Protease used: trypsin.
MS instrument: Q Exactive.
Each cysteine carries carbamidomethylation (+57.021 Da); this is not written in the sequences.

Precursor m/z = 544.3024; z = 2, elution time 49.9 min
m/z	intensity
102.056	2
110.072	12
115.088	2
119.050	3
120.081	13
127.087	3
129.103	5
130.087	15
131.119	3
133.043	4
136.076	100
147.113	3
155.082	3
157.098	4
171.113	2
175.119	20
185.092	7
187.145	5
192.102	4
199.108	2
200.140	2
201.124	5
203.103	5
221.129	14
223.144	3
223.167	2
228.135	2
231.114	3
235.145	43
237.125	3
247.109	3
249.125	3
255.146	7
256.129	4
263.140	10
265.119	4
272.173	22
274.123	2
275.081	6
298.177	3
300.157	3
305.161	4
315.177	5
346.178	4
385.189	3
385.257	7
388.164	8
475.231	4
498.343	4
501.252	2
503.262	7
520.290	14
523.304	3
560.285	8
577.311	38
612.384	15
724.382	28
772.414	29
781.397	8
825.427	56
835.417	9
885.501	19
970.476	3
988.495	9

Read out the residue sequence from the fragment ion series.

The precursor sits at m/z 544.3024 with charge 2+, so the neutral mass is 1086.590 Da.

y series read C-terminus first; origin at water plus a proton (19.018):
y1 175.119: +156.101 = R
y2 272.173: +97.054 = P
y3 385.257: +113.084 = L/I
y4 498.343: +113.086 = L/I
y5 612.384: +114.041 = N
y6 772.414: +160.030 = C(+57.02)
y7 885.501: +113.087 = L/I
Remaining mass between the last y ion and MH+: 202.10 = possibly A + M, or T + T (order not shown)

Partial sequence: [gap 202.10]LCNLLPR. I and L are not distinguished.

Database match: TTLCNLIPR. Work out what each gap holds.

202.10 Da is TT, whose residues add up to 202.095.
The peptide's calculated mass is 1086.586 Da.

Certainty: 99%
Fragment ions:
772.414  y6
272.173  y2
175.119  y1
885.501  y7
612.384  y5
388.164  int. LCN
185.092  b2-H2O
255.146  y2-NH3
385.257  y3
203.103  b2
498.343  y4
133.043  immonium C(cam)
298.177  b3-H2O
501.252  int. LCNL
Looks chimeric with: VYTFGPTFR, 2+, precursor 544.28. Ions: b2 263.140, y4 520.290, y5 577.311, y6 724.382, y7 825.427, y8 988.495